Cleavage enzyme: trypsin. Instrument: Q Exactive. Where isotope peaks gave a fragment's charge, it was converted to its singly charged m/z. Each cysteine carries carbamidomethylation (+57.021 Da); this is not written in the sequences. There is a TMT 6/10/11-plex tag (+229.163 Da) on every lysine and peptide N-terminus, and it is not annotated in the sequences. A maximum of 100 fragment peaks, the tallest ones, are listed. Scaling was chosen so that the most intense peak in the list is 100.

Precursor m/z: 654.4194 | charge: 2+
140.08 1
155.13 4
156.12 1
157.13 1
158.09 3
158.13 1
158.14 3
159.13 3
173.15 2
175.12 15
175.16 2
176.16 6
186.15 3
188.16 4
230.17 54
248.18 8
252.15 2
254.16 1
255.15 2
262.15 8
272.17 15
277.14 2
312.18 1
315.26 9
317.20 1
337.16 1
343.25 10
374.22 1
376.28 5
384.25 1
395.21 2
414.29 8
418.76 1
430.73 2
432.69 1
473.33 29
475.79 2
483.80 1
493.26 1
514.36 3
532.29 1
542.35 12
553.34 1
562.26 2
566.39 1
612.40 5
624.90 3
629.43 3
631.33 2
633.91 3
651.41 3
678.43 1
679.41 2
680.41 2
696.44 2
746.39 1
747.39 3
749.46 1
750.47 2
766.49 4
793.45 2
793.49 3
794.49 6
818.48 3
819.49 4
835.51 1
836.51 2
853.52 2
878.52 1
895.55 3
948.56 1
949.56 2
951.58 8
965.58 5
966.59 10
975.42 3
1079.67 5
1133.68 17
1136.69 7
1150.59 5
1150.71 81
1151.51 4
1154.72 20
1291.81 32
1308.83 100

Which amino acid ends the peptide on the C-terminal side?
K, lysine.

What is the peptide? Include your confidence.
IAQHRPK
P(correct): 99%

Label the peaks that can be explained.
cleaved tag: 230.17
a_1: 315.26
b_1: 343.25
y_1: 376.28
b_2: 414.29
y_2: 473.33
a_3: 514.36
b_3: 542.35
y_3-17: 612.40
y_3: 629.43
a_4: 651.41
b_4: 679.41
y_4-17: 749.46
y_4: 766.49
b_5-17: 818.48
b_5: 835.51
y_6-17: 948.56
y_6: 965.58

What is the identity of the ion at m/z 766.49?
The annotation at m/z 766.49 is y_4, which stands for the last 4 residues (HRPK), charge 1+.